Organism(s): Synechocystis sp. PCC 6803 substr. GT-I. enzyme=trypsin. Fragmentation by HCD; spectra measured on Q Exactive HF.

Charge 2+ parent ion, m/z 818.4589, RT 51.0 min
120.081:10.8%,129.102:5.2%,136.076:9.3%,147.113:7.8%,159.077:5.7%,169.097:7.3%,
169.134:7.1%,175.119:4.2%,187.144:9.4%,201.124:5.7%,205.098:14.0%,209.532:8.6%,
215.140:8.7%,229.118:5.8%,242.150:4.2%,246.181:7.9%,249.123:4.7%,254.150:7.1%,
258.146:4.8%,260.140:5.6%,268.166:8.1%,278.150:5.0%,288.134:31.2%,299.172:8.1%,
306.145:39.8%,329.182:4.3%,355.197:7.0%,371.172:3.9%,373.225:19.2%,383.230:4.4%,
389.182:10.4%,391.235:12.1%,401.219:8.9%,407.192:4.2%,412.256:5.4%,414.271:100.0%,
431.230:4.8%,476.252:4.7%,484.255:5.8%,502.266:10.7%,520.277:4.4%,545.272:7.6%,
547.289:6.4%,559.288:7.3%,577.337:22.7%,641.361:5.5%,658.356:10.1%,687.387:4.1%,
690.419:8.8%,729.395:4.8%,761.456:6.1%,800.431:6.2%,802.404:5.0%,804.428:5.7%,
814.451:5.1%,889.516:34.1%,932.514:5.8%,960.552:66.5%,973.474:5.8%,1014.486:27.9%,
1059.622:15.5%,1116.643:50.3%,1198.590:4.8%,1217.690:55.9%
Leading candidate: FGTITGVAAGALYPAVK
Est. probability: 0.99
Alternatives: none
Molecular formula: C77H122N18O21 | Calculated mass: 1634.9032 Da | Precursor mass error: +0.0 ppm | Matched intensity: 74% | Cleavages seen: 13 of 16 | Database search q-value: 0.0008 | Protein match: Cytochrome b6-f complex iron-sulfur subunit 2 (petC2, P26290) | Residues: 24-40 | Protein's organism: Synechocystis sp. | Neutral mass: 1634.903 Da | Cleavage: one end was not made by the enzyme | Order not fixed by the main ion series: F1-G2, A9-G10, P14-A15
Fragment ions: y1 147.11; y2 246.18; y4 414.27; y5 577.34; y6 690.42; y7 761.46; y9 889.52; y10 960.55; y11 1059.62; y12 1116.64; y13 1217.69; b2 205.10; b3 306.15; b5 520.28; y1-H2O 129.10; b3-H2O 288.13; b4-H2O 401.22; b5-H2O 502.27; b6-H2O 559.29; b7-H2O 658.36; b8-H2O 729.40; b9-H2O 800.43; a3 278.15; int. GT 159.08; int. PA 169.10; int. TI-CO 187.14; int. TI 215.14; int. VAA 242.15; int. TGV 258.15; int. PAV 268.17; int. GVAA 299.17; int. TGVA 329.18; int. YPAV 431.23; Imm-F 120.08; Imm-Y 136.08